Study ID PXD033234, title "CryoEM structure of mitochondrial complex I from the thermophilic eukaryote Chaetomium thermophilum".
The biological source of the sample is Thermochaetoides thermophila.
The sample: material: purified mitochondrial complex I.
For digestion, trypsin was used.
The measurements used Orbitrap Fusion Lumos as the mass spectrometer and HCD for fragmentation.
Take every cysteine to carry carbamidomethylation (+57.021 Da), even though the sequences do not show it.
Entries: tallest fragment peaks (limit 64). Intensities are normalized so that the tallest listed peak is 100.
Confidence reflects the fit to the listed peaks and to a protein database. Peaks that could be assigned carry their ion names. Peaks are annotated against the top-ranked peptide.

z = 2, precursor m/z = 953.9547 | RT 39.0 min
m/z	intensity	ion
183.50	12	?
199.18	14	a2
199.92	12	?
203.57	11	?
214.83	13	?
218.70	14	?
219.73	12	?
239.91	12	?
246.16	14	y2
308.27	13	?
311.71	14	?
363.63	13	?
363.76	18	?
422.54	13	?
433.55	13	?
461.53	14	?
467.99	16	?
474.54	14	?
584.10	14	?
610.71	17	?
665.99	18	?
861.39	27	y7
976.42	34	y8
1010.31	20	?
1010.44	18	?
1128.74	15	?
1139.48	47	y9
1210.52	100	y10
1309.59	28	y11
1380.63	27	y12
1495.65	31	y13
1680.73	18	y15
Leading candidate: LLGQDAVAYDEDELEAR, 0.99
Modifications: none
Molecular formula: C81H127N21O32
Theoretical neutral mass: 1905.8956 Da
Share of listed intensity explained: 52%
Bonds covered: 9 of 16
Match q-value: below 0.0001
Protein: D-lactate dehydrogenase (cytochrome) (CTHT_0020690, G0S3E2)
Protein's organism: Chaetomium thermophilum
Precursor neutral mass: 1905.895 Da
Residues the ladder does not order: G3-Q4, E11-E15, A16-R17